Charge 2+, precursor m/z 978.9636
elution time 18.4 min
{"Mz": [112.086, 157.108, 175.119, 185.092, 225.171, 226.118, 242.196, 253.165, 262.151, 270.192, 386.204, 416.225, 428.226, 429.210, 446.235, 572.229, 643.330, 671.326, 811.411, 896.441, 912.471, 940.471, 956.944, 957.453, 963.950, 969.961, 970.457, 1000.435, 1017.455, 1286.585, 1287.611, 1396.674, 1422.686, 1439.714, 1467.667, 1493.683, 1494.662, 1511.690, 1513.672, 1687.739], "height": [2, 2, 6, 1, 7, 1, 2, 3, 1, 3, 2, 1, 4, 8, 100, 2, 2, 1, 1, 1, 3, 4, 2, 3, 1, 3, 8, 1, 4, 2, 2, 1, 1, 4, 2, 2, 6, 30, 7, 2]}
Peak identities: y(1) +R at 175.119; y(2) +S at 262.151; y(4) +PS at 446.235; y(10) at 1017.455; y(13) +PAT at 1286.585; y(17) at 1687.739; b(2) +RL at 270.192; b(6) at 671.326; b(9) +PAT at 940.471; b(14) at 1396.674; b(15) +D at 1511.690; y(1)-H2O at 157.108; y(4)-H2O at 428.226; y(4)-NH3 at 429.210; y(10)-NH3 at 1000.435; b(2)-NH3 at 253.165; b(15)-H2O at 1493.683; b(15)-NH3 at 1494.662; a(2) at 242.196; a(6) at 643.330; a(9) at 912.471; prec-H2O++ at 969.961; prec-NH3++ at 970.457; int. PS at 185.092; int. PQ at 226.118; int. PQSSGD at 572.229; immonium R-NH3 at 112.086
Plausible peptides:
1. RLPGSC[Carbamidomethyl]PATPQSSGDPSSR [high, 90%]
Mods: carbamidomethylation on C6
Elemental formula: C78H129N27O30S
Error: +0.4 ppm
Bonds covered: 7 of 18
Neutral mass: 1955.913 Da
Order taken from the database: R1-L2, P3-C6, P7-T9, P10-G14, P16-S17

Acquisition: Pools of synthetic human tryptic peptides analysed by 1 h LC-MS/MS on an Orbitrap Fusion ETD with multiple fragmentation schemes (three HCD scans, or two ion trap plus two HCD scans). The sample: run type: standard. Fragmentation type: HCD. Source: synthetic peptides.